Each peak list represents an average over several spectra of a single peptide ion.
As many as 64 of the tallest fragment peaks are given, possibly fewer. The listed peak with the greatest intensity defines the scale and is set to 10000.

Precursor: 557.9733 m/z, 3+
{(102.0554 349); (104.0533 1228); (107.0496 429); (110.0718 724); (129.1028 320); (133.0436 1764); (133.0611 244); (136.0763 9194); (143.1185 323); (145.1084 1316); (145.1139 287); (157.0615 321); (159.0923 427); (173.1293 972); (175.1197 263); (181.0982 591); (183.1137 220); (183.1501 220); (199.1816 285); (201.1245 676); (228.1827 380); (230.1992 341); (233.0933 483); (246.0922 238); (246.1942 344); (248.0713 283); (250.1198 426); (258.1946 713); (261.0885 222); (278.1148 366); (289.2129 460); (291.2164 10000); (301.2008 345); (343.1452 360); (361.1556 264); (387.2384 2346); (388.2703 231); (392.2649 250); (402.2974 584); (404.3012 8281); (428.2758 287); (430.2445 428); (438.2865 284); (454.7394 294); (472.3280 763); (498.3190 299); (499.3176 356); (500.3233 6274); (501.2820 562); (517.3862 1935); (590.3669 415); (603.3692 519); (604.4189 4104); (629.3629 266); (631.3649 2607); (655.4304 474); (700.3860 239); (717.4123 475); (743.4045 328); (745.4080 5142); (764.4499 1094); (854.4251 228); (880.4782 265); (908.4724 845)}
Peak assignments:
  291.2164 y1
  404.3012 y2
  517.3862 y3
  604.4189 y4
  764.4499 y5
  258.1946 b1
  387.2384 b2
  500.3233 b3
  631.3649 b4
  745.4080 b5
  908.4724 b6
  230.1992 a1
  472.3280 a3
  603.3692 a4
  717.4123 a5
  880.4782 a6
  173.1293 internal SL-CO
  183.1137 internal SL-H2O
  201.1245 internal SL
  246.0922 internal MN
  248.0713 internal C(cam)S
  250.1198 internal NY-CO
  278.1148 internal NY
  343.1452 internal C(cam)SL-H2O
  361.1556 internal C(cam)SL
  102.0554 imm(E)
  104.0533 imm(M)
  133.0436 imm(C(cam))
  136.0763 imm(Y)
  145.1084 cleaved tag
Interpretation: (itraq4)-LELMNYC(cam)SLLK(itraq4), probability 99%
PTMs: an iTRAQ 4-plex tag on the N-terminus, carbamidomethylation on C7 and an iTRAQ 4-plex tag on K11
Elemental formula: C69[13C]6H126N16[15N]2O20S2
Monoisotopic mass: 1670.8979 Da
Explained intensity: 84%
Source protein: Serine-repeat antigen protein 5 (SERA5, Q9TY95)
Taxon: Plasmodium falciparum
Stretches of unproven order: none

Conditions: Material from Plasmodium falciparum was analysed. Fragmentation: HCD.